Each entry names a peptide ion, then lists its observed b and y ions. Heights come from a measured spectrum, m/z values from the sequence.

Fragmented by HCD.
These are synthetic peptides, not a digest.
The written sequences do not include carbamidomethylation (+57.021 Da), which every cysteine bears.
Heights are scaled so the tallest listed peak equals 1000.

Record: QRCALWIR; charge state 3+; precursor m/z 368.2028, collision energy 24
-----
175.119 (I=140) [y1]
223.102 (I=60) [b3²⁺]
237.645 (I=30) [y3²⁺]
258.621 (I=90) [b4²⁺]
285.167 (I=20) [b2]
288.203 (I=270) [y2]
294.187 (I=10) [y4²⁺]
408.203 (I=20) [b6²⁺]
445.198 (I=110) [b3]
474.282 (I=1000) [y3]
487.771 (I=50) [y7²⁺]
516.235 (I=440) [b4]
587.366 (I=140) [y4]
629.319 (I=140) [b5]
658.404 (I=20) [y5]
-----

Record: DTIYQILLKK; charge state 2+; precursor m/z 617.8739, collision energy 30
-----
147.113 (I=160) [y1]
217.082 (I=390) [b2]
275.208 (I=230) [y2]
330.166 (I=220) [b3]
371.763 (I=10) [y6²⁺]
388.292 (I=180) [y3]
453.295 (I=190) [y7²⁺]
493.229 (I=70) [b4]
501.376 (I=180) [y4]
509.837 (I=370) [y8²⁺]
560.360 (I=160) [y9²⁺]
614.460 (I=240) [y5]
621.288 (I=60) [b5]
734.372 (I=100) [b6]
742.519 (I=370) [y6]
847.456 (I=60) [b7]
905.582 (I=1000) [y7]
960.540 (I=20) [b8]
1018.666 (I=230) [y8]
-----

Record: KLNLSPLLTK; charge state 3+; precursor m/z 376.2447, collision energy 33
-----
147.113 (I=746) [y1]
242.186 (I=127) [b2]
248.160 (I=1000) [y2]
278.676 (I=32) [b5²⁺]
286.194 (I=333) [y5²⁺]
356.229 (I=667) [b3]
361.245 (I=873) [y3]
443.274 (I=64) [y8²⁺]
469.313 (I=778) [b4]
474.329 (I=476) [y4]
556.345 (I=222) [b5]
571.381 (I=1000) [y5]
658.413 (I=48) [y6]
-----

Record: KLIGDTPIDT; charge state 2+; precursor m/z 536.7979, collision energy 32
-----
120.066 (I=880) [y1]
235.092 (I=670) [y2]
242.186 (I=80) [b2]
355.270 (I=180) [b3]
412.292 (I=100) [b4]
445.229 (I=110) [y4]
527.319 (I=200) [b5]
628.366 (I=1000) [b6]
725.419 (I=120) [b7]
838.503 (I=640) [b8]
953.530 (I=330) [b9]
-----

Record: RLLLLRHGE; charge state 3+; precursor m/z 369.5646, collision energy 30
-----
148.060 (I=150) [y1]
205.082 (I=120) [y2]
249.625 (I=10) [y4²⁺]
270.192 (I=270) [b2]
306.167 (I=40) [y5²⁺]
342.141 (I=120) [y3]
362.709 (I=40) [y6²⁺]
383.277 (I=1000) [b3]
419.251 (I=10) [y7²⁺]
451.806 (I=150) [b7²⁺]
480.317 (I=140) [b8²⁺]
496.361 (I=210) [b4]
498.242 (I=210) [y4]
609.445 (I=80) [b5]
611.326 (I=340) [y5]
724.410 (I=110) [y6]
765.546 (I=60) [b6]
837.494 (I=20) [y7]
-----

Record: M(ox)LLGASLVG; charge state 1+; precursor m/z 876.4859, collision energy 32
-----
175.108 (I=40) [y2]
261.127 (I=860) [b2]
288.192 (I=20) [y3]
374.211 (I=1000) [b3]
431.232 (I=230) [b4]
502.269 (I=350) [b5]
589.301 (I=330) [b6]
616.366 (I=60) [y7]
702.385 (I=160) [b7]
801.454 (I=60) [b8]
-----

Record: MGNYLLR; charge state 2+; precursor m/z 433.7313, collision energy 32
-----
175.119 (I=160) [y1]
189.069 (I=140) [b2]
288.203 (I=130) [y2]
303.112 (I=80) [b3]
401.287 (I=180) [y3]
564.350 (I=210) [y4]
678.393 (I=280) [y5]
735.415 (I=1000) [y6]
-----